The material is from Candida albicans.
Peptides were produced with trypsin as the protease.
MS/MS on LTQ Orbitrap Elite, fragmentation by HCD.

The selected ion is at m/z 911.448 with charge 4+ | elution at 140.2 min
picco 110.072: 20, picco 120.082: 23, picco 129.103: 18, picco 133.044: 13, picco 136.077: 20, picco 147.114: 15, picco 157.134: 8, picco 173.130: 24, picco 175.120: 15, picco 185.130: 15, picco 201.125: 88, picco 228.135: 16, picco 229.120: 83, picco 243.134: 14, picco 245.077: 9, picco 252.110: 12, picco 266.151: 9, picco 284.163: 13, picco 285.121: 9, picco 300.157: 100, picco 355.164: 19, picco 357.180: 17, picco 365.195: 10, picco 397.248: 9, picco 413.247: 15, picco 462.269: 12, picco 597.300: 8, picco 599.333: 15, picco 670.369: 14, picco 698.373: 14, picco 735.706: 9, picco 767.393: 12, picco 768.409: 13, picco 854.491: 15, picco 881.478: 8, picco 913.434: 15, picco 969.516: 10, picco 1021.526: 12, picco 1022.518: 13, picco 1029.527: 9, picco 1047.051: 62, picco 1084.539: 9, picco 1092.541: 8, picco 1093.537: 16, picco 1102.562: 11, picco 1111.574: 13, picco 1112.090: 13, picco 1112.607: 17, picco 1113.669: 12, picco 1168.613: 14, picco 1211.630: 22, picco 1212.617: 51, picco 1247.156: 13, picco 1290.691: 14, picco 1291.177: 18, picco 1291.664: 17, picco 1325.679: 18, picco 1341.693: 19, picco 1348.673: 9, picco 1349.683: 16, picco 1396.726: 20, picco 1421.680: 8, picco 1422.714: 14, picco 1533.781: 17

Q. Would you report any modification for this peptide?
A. Affirmative: carbamidomethylation on C10.

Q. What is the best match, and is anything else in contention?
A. DIALSSGSAC(+57.02)TSASLEPSYVLHALGADDALAHSSIR (high)

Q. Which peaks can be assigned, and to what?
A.
| m/z | ion |
|---|---|
| 110.07 | H immonium |
| 133.04 | C(cam) immonium |
| 136.08 | Y immonium |
| 157.13 | int(IA-CO) |
| 175.12 | y1 |
| 185.13 | int(IA) |
| 201.13 | a2 |
| 229.12 | b2 |
| 243.13 | int(LE) |
| 300.16 | b3 |
| 357.18 | int(LGAD) |
| 413.25 | b4 |
| 462.27 | y4 |
| 599.33 | y5 |
| 670.37 | y6 |
| 698.37 | y20+++ |
| 767.39 | y15++ |
| 854.49 | y8 |
| 969.52 | y9 |
| 1047.05 | y20++ |
| 1084.54 | y10 |
| 1102.56 | y21-H2O++ |
| 1111.57 | y21++ |
| 1211.63 | y23++ |
| 1212.62 | y12 |
| 1247.16 | y24++ |
| 1325.68 | y13 |
| 1396.73 | y14 |
| 1421.68 | b15 |
| 1533.78 | y15 |

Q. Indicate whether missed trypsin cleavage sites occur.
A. Missed sites: 0.

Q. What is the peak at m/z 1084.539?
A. At m/z 1084.539 the ion is y10, which denotes the last 10 residues (DDALAHSSIR), charge 1+.

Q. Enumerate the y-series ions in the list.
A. y1, y4, y5, y6, y8, y9, y10, y12, y13, y14, y15, y20, y21, y23 and y24.

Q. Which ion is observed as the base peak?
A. You are looking at b3 at m/z 300.157, which corresponds to the first 3 residues (DIA), charge 1+.